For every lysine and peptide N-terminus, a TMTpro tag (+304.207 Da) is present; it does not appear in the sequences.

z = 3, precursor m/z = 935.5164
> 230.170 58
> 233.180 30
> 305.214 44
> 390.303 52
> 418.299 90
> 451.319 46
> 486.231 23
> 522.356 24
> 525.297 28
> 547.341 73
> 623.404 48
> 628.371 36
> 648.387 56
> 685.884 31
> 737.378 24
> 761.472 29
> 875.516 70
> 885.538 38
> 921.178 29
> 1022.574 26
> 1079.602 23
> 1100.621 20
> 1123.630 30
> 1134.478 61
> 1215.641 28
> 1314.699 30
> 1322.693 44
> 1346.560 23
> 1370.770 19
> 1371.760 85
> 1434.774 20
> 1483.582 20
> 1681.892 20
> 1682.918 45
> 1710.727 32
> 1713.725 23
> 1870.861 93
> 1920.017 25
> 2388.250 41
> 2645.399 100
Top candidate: IETLNFTPVDDRVDYVTAK - 99%
Modified residues: only the fixed ones
Elemental formula: C114[13C]14H204N26[15N]4O39
Calculated monoisotopic mass: 2803.5253 Da
Precursor error: +0.7 ppm
Matched intensity: 49%
Bonds covered: 13 of 18
Residues whose order the peaks leave open: P8-D10, R12-D14, Y15-V16
Labelled peaks: 305.21 [cleaved tag], 390.30 [a1], 418.30 [b1], 451.32 [y1], 486.23 [int. VDDR], 522.36 [y2], 547.34 [b2], 623.40 [y3], 628.37 [y8++], 648.39 [b3], 685.88 [y9++], 761.47 [b4], 875.52 [b5], 885.54 [y5], 1022.57 [b6], 1123.63 [b7], 1370.77 [y9], 1434.77 [b10], 1681.89 [y12], 1920.02 [b14]

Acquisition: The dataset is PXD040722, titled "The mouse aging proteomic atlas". Species: Mus musculus. Recorded for this sample: strain: C57BL/6J; genotype: wild type; mixed in run: ages 6, 15, 24 and 30 months. Digestion protease: trypsin. MS used: Orbitrap Fusion Lumos.